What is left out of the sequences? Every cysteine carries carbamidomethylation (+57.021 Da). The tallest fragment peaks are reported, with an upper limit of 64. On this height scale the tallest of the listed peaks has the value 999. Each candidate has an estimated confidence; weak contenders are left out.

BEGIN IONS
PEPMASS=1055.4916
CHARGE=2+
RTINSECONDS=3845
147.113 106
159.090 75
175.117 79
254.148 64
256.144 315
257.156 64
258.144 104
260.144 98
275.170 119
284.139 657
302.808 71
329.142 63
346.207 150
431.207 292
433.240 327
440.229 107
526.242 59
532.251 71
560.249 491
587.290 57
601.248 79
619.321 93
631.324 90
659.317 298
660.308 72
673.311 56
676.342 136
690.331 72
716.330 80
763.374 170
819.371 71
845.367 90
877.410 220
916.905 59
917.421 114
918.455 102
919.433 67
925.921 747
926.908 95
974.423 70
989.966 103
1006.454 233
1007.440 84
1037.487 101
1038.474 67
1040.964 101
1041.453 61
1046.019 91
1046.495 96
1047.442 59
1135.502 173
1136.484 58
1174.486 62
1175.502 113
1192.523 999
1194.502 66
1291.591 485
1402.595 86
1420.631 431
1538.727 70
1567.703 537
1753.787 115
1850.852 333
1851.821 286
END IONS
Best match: MKPWFEVGEENSGWSAQK
Estimated confidence: secure, 99%
PTMs: none
Error: +2.9 ppm
Share of listed intensity explained: 74%
Protein: General vesicular transport factor p115 (Uso1, Q9Z1Z0)
Taxon: Mus musculus
Order taken from the database: none
Assigned peaks: y1 147.11 | y2 275.17 | y3 346.21 | y4 433.24 | y5 619.32 | y6 676.34 | y7 763.37 | y8 877.41 | y9 1006.45 | y10 1135.50 | y11 1192.52 | y12 1291.59 | y13 1420.63 | y14 1567.70 | y15 1753.79 | y16 1850.85 | y16++ 925.92 | y17++ 989.97 | b2 260.14 | b7 918.46 | y2-NH3 258.14 | y6-NH3 659.32 | y11-NH3 1175.50 | b4-NH3 526.24 | b5-NH3 673.31 | int PW-CO 256.14 | int PW 284.14 | int PWF 431.21 | int PWFE 560.25 | Imm-W 159.09

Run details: Sampled organism(s): Mus musculus. The digestion used trypsin. Note that fragmentation was by HCD.